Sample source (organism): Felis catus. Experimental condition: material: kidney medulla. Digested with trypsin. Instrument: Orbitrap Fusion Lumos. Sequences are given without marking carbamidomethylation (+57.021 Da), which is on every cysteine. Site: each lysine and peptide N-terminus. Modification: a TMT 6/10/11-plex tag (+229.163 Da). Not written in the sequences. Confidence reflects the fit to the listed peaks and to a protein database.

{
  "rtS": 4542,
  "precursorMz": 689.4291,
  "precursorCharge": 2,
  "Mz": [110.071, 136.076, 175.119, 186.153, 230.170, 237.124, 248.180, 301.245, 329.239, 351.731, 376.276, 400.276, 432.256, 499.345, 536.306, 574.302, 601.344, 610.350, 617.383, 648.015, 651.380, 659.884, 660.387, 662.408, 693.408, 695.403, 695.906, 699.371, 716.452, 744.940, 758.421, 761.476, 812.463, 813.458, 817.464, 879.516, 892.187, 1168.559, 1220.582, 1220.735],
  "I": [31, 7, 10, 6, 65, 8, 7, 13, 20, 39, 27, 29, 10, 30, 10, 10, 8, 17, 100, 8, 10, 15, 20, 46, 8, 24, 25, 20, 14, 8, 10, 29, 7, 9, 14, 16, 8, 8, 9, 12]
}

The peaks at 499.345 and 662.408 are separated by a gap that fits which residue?
Gap: 163.063 | Match: tyrosine (Y) | Residue mass: 163.063

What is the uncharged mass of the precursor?
In daltons, 1376.844, from (m/z − 1.00728) × 2.

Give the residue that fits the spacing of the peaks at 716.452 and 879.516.
A residue mass of 163.063, that of tyrosine (Y), matches the observed gap of 163.064.

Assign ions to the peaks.
mz,ion
136.076,Imm-Y
230.170,tag ion
301.245,a1
329.239,b1
376.276,y1
400.276,b2
499.345,b3
617.383,y4
662.408,b4
716.452,y5
761.476,b5
879.516,y6

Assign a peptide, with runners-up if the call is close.
VAVYVPGSK (99%)

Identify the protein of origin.
Eukaryotic translation initiation factor 2A (EIF2A, A0ABI7WQC4), residues 192 to 200.

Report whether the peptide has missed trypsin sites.
None.

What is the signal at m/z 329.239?
Peak at m/z 329.239, assigned b1: the first residue (V), charge 1+.

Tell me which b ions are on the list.
b1, b2, b3, b4 and b5.